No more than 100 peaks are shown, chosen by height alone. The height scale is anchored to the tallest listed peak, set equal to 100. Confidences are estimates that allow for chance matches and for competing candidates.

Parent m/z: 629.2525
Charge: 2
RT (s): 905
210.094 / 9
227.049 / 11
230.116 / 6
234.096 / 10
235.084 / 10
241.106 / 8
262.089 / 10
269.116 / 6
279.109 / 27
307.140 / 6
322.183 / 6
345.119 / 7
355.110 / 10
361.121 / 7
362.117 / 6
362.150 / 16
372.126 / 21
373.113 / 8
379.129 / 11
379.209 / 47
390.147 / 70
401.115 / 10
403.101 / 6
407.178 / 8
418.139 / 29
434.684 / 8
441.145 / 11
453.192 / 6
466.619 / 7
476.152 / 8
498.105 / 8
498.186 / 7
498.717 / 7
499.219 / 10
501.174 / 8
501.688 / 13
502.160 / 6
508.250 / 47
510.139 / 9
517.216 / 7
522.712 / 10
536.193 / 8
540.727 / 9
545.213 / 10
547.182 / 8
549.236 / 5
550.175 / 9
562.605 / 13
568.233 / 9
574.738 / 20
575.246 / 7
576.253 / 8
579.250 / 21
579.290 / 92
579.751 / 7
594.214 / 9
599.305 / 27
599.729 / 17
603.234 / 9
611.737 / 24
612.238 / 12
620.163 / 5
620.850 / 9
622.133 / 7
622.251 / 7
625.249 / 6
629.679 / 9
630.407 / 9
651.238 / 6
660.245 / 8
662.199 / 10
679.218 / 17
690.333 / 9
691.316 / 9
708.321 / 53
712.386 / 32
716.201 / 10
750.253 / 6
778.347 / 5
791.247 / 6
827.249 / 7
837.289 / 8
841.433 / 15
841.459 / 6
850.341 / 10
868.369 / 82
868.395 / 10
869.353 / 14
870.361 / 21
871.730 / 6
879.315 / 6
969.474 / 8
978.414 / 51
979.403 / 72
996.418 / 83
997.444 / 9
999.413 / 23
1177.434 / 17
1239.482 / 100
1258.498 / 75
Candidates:
#1 C(cam)TQC(cam)EAEGFR (almost certain)
Modifications: carbamidomethylation on C1 and carbamidomethylation on C4
Molecular formula: C49H76N16O19S2
Explained intensity: 47%
Bonds covered: 8 of 9
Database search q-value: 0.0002
Neutral mass: 1256.490 Da
Stretches of unproven order: F9-R10
Marked peaks: 322.183 [y2], 379.209 [y3], 508.250 [y4], 579.290 [y5], 708.321 [y6], 868.369 [y7], 434.684 [y7 2+], 996.418 [y8], 498.717 [y8 2+], 549.236 [y9 2+], 262.089 [b2], 390.147 [b3], 550.175 [b4], 679.218 [b5], 750.253 [b6], 690.333 [y6-H2O], 691.316 [y6-NH3], 850.341 [y7-H2O], 978.414 [y8-H2O], 979.403 [y8-NH3], 540.727 [y9-NH3 2+], 372.126 [b3-H2O], 373.113 [b3-NH3], 662.199 [b5-NH3], 362.150 [a3], 361.121 [int. C(cam)EA], 418.139 [int. QC(cam)E]

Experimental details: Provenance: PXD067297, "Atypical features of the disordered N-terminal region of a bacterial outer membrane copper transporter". The sample was prepared from Caulobacter vibrioides NA1000. Recorded for this sample: strain: NA1000; medium: PYE. The proteins underwent trypsin digestion. Instrument of acquisition: timsTOF Pro.